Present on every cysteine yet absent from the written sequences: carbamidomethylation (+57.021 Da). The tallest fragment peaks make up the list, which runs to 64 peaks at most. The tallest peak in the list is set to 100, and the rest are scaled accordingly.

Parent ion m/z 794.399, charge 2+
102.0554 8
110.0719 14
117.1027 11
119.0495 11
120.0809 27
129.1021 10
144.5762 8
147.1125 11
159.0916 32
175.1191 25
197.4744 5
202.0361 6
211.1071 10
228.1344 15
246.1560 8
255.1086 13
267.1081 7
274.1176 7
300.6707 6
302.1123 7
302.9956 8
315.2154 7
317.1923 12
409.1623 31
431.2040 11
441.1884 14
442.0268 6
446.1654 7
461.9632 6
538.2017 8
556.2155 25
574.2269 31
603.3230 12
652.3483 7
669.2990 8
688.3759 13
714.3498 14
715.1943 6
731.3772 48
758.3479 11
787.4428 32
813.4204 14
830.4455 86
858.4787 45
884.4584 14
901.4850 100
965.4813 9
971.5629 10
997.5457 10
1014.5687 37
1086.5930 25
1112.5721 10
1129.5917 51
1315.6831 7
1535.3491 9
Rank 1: AGGSWDLAVQER[Deamidated]AAR
Conf.: leaning, 80%
Close rivals: AGGSWDLAVQ[Deamidated]ERAAR [doubtful, 20%]
Annotated peaks for the first candidate: 102.0554 [Imm-E]; 159.0916 [Imm-W]; 175.1191 [y1]; 228.1344 [internal-VQ]; 246.1560 [y2]; 255.1086 [b4-H2O]; 274.1176 [internal-SW]; 302.1123 [internal-WD]; 317.1923 [y3]; 441.1884 [b5-H2O]; 446.1654 [internal-GSWD]; 556.2155 [b6-H2O]; 574.2269 [b6]; 603.3230 [y5]; 669.2990 [b7-H2O]; 714.3498 [y6-NH3]; 731.3772 [y6]; 758.3479 [b8]; 813.4204 [y7-NH3]; 830.4455 [y7]; 884.4584 [y8-NH3]; 901.4850 [y8]; 997.5457 [y9-NH3]; 1014.5687 [y9]; 1112.5721 [y10-NH3]; 1129.5917 [y10]; 1315.6831 [y11]

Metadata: The sample comes from Homo sapiens. Sample conditions: extract: depleted plasma, basic reversed-phase peptide fraction; fraction: 6. The digest was prepared with trypsin. Fragmentation | HCD.